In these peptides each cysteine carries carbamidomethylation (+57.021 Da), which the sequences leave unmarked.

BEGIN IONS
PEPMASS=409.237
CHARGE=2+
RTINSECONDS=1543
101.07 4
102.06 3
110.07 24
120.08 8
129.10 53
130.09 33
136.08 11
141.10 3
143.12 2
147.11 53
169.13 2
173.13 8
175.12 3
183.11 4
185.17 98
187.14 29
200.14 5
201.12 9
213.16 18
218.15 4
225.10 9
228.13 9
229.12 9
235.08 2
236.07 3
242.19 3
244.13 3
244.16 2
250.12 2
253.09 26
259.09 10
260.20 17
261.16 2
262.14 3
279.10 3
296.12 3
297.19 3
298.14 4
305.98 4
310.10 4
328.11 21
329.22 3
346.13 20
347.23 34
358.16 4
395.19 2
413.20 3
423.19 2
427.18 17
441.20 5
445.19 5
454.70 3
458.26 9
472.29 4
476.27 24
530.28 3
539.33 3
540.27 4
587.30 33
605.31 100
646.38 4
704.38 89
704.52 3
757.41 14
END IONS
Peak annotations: 102.06 immonium E | 129.10 y1-H2O | 130.09 y1-NH3 | 147.11 y1 | 173.13 int(SL-CO) | 183.11 int(SL-H2O) | 185.17 a2 | 201.12 int(SL) | 213.16 b2 | 229.12 int(VE) | 242.19 y2-H2O | 259.09 int(EE) | 260.20 y2 | 328.11 int(EES-H2O) | 329.22 y3-H2O | 346.13 int(EES) | 347.23 y3 | 358.16 int(VEE) | 445.19 int(VEES) | 458.26 y4-H2O | 476.27 y4 | 540.27 b5-H2O | 587.30 y5-H2O | 605.31 y5 | 704.38 y6
Possible sequences:
1) IVEESLK - 99%
Formula: C36H64N8O13
Theoretical neutral mass: 816.4593 Da
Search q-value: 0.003

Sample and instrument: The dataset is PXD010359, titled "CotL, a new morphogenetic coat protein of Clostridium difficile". Organism of origin: Clostridioides difficile 630. Sample conditions: strain: 630; material: spores; extract: total spore proteins, urea 8 M. Digest: trypsin. The peptide ions were fragmented by HCD; the mass spectrometer was Q Exactive HF.